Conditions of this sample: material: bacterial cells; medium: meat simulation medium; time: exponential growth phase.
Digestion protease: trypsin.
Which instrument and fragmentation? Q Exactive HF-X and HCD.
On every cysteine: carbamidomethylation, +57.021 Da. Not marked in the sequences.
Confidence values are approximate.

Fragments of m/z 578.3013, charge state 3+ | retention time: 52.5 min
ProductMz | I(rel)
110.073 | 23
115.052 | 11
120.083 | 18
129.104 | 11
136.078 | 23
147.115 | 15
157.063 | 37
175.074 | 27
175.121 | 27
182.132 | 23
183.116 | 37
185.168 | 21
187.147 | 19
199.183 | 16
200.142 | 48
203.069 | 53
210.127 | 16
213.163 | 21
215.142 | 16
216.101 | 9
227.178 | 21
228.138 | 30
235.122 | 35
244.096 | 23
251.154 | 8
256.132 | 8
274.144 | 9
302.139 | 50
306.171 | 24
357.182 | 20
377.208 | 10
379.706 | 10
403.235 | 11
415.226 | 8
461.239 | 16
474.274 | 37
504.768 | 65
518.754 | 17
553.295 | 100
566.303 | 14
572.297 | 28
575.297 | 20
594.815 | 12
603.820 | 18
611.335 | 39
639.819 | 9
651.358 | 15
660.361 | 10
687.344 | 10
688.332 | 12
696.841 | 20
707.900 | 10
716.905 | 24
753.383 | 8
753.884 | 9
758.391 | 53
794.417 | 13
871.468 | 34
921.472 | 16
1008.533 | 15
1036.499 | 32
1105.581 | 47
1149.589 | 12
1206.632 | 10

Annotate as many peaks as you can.
175.121: y1+ +R, 403.235: y3+ +LD, 474.274: y4+ +A, 611.335: y5+ +H, 306.171: y5++, 379.706: y6++ +F, 921.472: y7+ +Y, 461.239: y7++, 1036.499: y8+ +D, 518.754: y8++, 1149.589: y9+ +I, 575.297: y9++, 639.819: y10++ +E, 696.841: y11++ +N, 753.383: y12++ +I, 228.138: b2+ +QV, 688.332: y11-NH3++, 210.127: b2-H2O+, 566.303: b5-H2O+, 794.417: b7-H2O+, 200.142: a2+, 572.297: parent-H2O+++, 357.182: internal-INE, 110.073: imm(H), 120.083: imm(F), 136.078: imm(Y), 753.884: y12++ 13C

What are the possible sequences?
QVINEIDYFHALDR
P(correct): 0.99
Probably mixed in: SDVLLTPHIAFYTEK (3+, m/z 578.65): 147.115: y1+, 203.069: b2+, 302.139: b3+, 377.208: y3+, 415.226: b4+, 687.344: y5+, 871.468: y7+, 1008.533: y8+, 1105.581: y9+, 1206.632: y10+